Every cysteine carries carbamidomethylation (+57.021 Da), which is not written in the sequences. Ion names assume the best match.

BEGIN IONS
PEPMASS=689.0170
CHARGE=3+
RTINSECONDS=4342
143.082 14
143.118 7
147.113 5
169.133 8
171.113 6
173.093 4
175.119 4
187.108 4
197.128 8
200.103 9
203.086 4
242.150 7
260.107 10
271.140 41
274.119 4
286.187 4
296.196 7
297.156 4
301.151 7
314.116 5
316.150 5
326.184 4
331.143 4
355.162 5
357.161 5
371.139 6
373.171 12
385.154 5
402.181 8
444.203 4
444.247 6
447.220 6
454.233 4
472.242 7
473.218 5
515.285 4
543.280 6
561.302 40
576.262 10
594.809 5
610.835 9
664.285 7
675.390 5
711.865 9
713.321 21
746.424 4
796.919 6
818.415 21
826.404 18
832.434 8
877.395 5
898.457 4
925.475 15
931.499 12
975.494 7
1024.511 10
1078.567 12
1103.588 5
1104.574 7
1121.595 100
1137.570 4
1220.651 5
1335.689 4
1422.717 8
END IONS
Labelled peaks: 143.08 -> b2, 143.12 -> internal GL-CO, 147.11 -> y1, 169.13 -> internal VP-CO, 171.11 -> internal GL, 197.13 -> internal VP, 200.10 -> internal AQ, 203.09 -> internal MA, 242.15 -> internal AGL, 260.11 -> internal QM, 271.14 -> b3, 296.20 -> internal VPV, 316.15 -> internal LSD, 331.14 -> internal AQM, 357.16 -> y6++, 373.17 -> internal GLSD, 385.15 -> b4-NH3, 402.18 -> b4, 447.22 -> y4, 454.23 -> y8-H2O++, 473.22 -> b5, 561.30 -> y10++, 576.26 -> y5, 610.84 -> y11++, 711.87 -> y13++, 713.32 -> y6, 796.92 -> y15++, 826.40 -> y7, 832.43 -> y16++, 925.48 -> y8, 1103.59 -> y10-H2O, 1104.57 -> y10-NH3, 1121.60 -> y10, 1335.69 -> y12, 1422.72 -> y13
Assignment: AAQMAGLSDVPVVIHEANDK
Posterior probability: 99%
Elemental formula: C88H145N25O30S | Mass error: -0.9 ppm | Explained intensity: 71% | Bond coverage: 14 of 19 | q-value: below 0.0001 | Residues the ladder does not order: G6-L7, P11-V12, A17-D19

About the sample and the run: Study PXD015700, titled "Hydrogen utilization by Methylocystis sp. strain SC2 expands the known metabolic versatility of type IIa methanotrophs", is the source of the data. The material is from Methylocystis hydrogenophila. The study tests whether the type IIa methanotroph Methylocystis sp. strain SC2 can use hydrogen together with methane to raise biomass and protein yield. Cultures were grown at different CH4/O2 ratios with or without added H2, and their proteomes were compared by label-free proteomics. Sample details: strain: SC2; material: cells. Digestion enzyme: trypsin. Acquired on Q Exactive.